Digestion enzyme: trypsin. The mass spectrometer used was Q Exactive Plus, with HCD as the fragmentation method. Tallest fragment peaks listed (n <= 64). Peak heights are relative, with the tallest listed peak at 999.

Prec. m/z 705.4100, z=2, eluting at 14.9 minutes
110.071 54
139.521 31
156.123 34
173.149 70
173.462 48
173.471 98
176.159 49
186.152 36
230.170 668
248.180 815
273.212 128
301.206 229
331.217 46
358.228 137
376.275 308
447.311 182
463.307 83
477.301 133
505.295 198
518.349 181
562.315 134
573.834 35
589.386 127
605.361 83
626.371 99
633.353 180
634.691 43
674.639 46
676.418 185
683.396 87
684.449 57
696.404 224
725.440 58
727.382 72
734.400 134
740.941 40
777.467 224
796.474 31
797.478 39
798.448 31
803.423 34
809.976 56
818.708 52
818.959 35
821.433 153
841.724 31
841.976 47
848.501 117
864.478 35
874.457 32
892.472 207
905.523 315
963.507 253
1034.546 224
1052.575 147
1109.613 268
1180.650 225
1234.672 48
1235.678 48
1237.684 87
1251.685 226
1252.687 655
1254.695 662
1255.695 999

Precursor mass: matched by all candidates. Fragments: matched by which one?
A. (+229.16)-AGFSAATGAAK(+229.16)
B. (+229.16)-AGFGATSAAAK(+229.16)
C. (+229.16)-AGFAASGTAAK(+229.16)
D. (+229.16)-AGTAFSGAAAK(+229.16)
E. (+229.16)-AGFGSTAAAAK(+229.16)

Which one? B, (+229.16)-AGFGATSAAAK(+229.16). Series b and y, matched ions: 14 for A, 19 for B, 14 for C, 12 for D and 16 for E.

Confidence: secure, 99%
Fragment assignments: [(230.170, "intact tag"), (905.523, "y8+"), (376.275, "y1+"), (1109.613, "y10+"), (963.507, "b9+"), (301.206, "b1+"), (696.404, "prec-H2O++"), (777.467, "y6+"), (1034.546, "b10+"), (892.472, "b8+"), (505.295, "b3+"), (676.418, "y5+"), (447.311, "y2+"), (518.349, "y3+"), (633.353, "b5+"), (821.433, "b7+"), (358.228, "b2+"), (734.400, "b6+"), (562.315, "b4+"), (477.301, "a3+"), (273.212, "a1+"), (589.386, "y4+"), (848.501, "y7+"), (605.361, "a5+"), (864.478, "a8+"), (803.423, "b7-H2O+"), (874.457, "b8-H2O+")]